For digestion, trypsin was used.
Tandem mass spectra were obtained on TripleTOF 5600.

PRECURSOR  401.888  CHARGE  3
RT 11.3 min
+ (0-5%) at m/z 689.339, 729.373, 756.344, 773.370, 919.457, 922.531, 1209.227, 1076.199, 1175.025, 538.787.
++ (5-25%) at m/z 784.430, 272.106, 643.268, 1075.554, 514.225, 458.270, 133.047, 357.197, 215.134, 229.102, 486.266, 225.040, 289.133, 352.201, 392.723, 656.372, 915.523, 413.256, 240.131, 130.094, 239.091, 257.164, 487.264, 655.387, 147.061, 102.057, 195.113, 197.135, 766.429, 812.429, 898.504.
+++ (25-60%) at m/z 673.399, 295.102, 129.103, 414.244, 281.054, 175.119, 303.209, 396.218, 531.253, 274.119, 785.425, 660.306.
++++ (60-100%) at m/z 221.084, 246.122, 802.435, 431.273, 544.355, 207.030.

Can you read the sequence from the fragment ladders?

Precursor m/z 401.888, charge 3+, neutral mass 1202.642 Da.

The y ladder begins at 19.018 (water plus a proton) and is read from the C-terminus:
y1 175.119: +156.101 = R
y2 303.209: +128.090 = K
y3 431.273: +128.064 = Q
y4 544.355: +113.082 = L/I
y5 673.399: +129.044 = E
y6 802.435: +129.036 = E
y7 915.523: +113.088 = L/I
y8 1075.554: +160.031 = C(+57.02)
From the final y ion to the full peptide (MH+): 128.10 = K

Series: b; read from: N-terminus; start: a proton (1.007):
b2 289.133: +288.126 = a gap that fits C(+57.02) + K (order open)
b4 531.253: +242.120 = a gap that fits E + L/I, or K + N, or N + Q (order open)
b5 660.306: +129.053 = E

The assignment is KC[+57.0215]LEELQKR, and calculation gives its mass as 1202.644 Da. Caveat: nothing in these steps tells L from I.

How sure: 99%
Assignments: 175.119: y1, 303.209: y2, 431.273: y3, 544.355: y4, 673.399: y5, 802.435: y6, 915.523: y7, 458.270: y7++, 1075.554: y8, 289.133: b2, 531.253: b4, 660.306: b5, 414.244: y3-NH3, 655.387: y5-H2O, 656.372: y5-NH3, 784.430: y6-H2O, 785.425: y6-NH3, 392.723: y6-H2O++, 898.504: y7-NH3, 272.106: b2-NH3, 514.225: b4-NH3, 643.268: b5-NH3, 396.218: precursor-NH3+++